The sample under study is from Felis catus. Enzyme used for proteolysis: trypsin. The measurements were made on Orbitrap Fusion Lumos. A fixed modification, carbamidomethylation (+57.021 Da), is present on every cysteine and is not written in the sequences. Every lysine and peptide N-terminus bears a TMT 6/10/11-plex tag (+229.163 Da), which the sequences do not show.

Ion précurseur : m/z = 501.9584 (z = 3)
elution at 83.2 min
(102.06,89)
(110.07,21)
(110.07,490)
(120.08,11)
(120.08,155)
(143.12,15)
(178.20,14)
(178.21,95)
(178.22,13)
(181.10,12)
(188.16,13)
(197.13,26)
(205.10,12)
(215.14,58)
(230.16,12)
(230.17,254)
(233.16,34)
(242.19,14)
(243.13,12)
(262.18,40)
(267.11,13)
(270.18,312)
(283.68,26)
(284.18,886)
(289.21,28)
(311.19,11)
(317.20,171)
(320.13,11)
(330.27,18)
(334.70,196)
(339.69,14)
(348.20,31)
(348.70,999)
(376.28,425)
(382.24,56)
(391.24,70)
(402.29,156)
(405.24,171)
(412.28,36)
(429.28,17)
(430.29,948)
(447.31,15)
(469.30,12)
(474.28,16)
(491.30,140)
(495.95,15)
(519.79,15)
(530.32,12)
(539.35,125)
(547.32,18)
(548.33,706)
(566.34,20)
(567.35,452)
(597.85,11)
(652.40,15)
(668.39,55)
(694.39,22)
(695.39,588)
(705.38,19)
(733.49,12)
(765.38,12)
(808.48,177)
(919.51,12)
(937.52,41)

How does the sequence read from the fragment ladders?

The uncharged mass of the precursor at m/z 501.9584 (3+) is 1502.853 Da.

Starting from water plus a proton (19.018), the y series reads from the C-terminus:
y1 376.28: +357.26 = K(+229.16)
y2 491.30: +115.02 = D
y3 548.33: +57.03 = G
y4 695.39: +147.06 = F
y5 808.48: +113.09 = L/I
y6 937.52: +129.04 = E
The gap from the last y ion to the whole peptide (MH+) is 566.34, which corresponds to a stretch of undetermined residues

b series, N-terminal end first, starting from the mass of a proton (1.007):
b1 317.20: +316.19 = S with the terminal +229.16
b2 430.29: +113.09 = L/I
b3 567.35: +137.06 = H

This spectrum was matched to SLHELFGDK, which has a computed mass of 1502.850 Da. The mass differences alone cannot distinguish L from I.

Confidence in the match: very high
Explained peaks: 376.28 -> y_1; 491.30 -> y_2; 548.33 -> y_3; 695.39 -> y_4; 348.20 -> y_4^2; 808.48 -> y_5; 937.52 -> y_6; 317.20 -> b_1; 430.29 -> b_2; 567.35 -> b_3; 284.18 -> b_3^2; 348.70 -> b_4^2; 405.24 -> b_5^2; 474.28 -> y_2-17; 530.32 -> y_3-18; 919.51 -> y_6-18; 412.28 -> b_2-18; 339.69 -> b_4-18^2; 289.21 -> a_1; 402.29 -> a_2; 539.35 -> a_3; 495.95 -> prec-18^3; 205.10 -> internal-FG; 215.14 -> internal-EL-28; 243.13 -> internal-EL; 267.11 -> internal-HE; 320.13 -> internal-FGD; 102.06 -> E immonium; 110.07 -> H immonium; 120.08 -> F immonium; 230.17 -> whole tag